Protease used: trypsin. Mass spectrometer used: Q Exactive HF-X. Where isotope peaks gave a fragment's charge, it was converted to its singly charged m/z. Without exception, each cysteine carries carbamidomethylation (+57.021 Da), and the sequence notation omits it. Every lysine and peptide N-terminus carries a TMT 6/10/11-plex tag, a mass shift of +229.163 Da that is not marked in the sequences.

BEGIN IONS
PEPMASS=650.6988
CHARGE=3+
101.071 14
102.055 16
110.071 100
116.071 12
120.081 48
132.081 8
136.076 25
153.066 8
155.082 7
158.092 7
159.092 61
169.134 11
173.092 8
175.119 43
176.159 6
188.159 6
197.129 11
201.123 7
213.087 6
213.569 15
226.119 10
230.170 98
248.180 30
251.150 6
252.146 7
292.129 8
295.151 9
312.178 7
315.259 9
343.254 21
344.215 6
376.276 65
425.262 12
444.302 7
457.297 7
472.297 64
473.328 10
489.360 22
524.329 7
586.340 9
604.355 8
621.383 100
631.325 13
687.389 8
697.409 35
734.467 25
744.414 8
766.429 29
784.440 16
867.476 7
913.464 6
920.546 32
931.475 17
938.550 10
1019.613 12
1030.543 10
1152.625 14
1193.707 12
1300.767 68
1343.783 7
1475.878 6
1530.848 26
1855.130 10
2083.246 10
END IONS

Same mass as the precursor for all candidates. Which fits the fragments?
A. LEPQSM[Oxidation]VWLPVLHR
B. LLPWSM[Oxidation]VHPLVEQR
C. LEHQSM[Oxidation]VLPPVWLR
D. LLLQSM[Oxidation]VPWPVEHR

A, sequence LEPQSM[Oxidation]VWLPVLHR.

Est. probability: 99%
Assignments: 101.07 = Imm-Q, 102.06 = Imm-E, 110.07 = Imm-H, 158.09 = y1-NH3, 159.09 = Imm-W, 169.13 = int(PV-CO), 175.12 = y1, 197.13 = int(PV), 226.12 = int(PQ), 230.17 = tag ion, 251.15 = int(LH), 295.15 = y2-NH3, 312.18 = y2, 315.26 = a1, 343.25 = b1, 425.26 = y3, 444.30 = a2, 472.30 = b2, 524.33 = y4, 604.36 = y5-NH3, 621.38 = y5, 697.41 = b4, 734.47 = y6, 766.43 = b5-H2O, 784.44 = b5, 867.48 = b6-CH4SO, 913.46 = b6-H2O, 920.55 = y7, 931.48 = b6, 1019.61 = y8, 1030.54 = b7, 1152.63 = b8-CH4SO